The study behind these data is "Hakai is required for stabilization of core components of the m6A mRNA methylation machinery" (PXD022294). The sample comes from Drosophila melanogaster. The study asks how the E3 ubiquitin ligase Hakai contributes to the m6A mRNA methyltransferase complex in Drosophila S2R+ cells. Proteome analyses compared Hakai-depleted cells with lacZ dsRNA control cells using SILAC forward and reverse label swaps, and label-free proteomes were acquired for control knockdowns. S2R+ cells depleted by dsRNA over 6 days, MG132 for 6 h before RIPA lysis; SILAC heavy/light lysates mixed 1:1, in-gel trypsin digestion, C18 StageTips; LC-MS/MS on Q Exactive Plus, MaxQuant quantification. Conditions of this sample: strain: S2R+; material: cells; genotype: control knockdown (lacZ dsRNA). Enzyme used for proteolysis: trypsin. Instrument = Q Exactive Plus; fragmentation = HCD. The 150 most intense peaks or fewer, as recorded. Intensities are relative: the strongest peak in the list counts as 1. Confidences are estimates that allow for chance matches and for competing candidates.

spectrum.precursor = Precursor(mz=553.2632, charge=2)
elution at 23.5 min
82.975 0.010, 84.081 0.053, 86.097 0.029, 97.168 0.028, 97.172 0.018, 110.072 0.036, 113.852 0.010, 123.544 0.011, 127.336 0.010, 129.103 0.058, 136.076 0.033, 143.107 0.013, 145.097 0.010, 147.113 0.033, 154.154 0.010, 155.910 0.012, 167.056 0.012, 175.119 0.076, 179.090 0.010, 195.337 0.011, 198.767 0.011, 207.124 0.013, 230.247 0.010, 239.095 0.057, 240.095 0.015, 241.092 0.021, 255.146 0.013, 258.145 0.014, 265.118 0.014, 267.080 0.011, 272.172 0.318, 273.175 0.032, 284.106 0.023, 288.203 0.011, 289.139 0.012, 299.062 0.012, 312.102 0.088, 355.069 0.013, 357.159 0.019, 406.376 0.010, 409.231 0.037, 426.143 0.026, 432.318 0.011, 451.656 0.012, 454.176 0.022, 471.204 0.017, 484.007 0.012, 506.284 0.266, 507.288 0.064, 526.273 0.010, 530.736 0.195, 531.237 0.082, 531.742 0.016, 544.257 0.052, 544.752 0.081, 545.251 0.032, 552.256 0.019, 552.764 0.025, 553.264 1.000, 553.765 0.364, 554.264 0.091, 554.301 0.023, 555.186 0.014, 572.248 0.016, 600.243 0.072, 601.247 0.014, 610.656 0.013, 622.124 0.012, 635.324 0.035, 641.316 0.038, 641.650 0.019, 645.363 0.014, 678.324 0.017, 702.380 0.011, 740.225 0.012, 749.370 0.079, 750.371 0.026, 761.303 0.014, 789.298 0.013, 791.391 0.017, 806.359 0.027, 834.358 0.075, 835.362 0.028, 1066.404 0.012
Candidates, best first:
#1 C[+125.0477]KNEPHPR | 99%
Modifications: N-ethylmaleimide on C1; Formula: C46H72N16O14S; Error: -1.5 ppm; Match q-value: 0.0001; Taxon: Drosophila melanogaster; Neutral mass: 1104.512 Da; Residues whose order the peaks leave open: C1-K2
Marked peaks: {"84.081": "K-NH3 immonium", "110.072": "H immonium", "175.119": "y1", "255.146": "y2-NH3", "272.172": "y2", "273.175": "y2 isotope", "357.159": "b2", "409.231": "y3", "454.176": "b3-NH3", "471.204": "b3", "506.284": "y4", "507.288": "y4 isotope", "544.257": "precursor-H2O^2+", "544.752": "precursor-NH3^2+", "545.251": "precursor-NH3^2+ isotope", "553.264": "precursor^2+", "553.765": "precursor^2+ isotope", "554.264": "precursor^2+ 2nd isotope", "572.248": "a4", "600.243": "b4", "601.247": "b4 isotope", "635.324": "y5", "749.370": "y6", "750.371": "y6 isotope", "806.359": "a6", "834.358": "b6", "835.362": "b6 isotope"}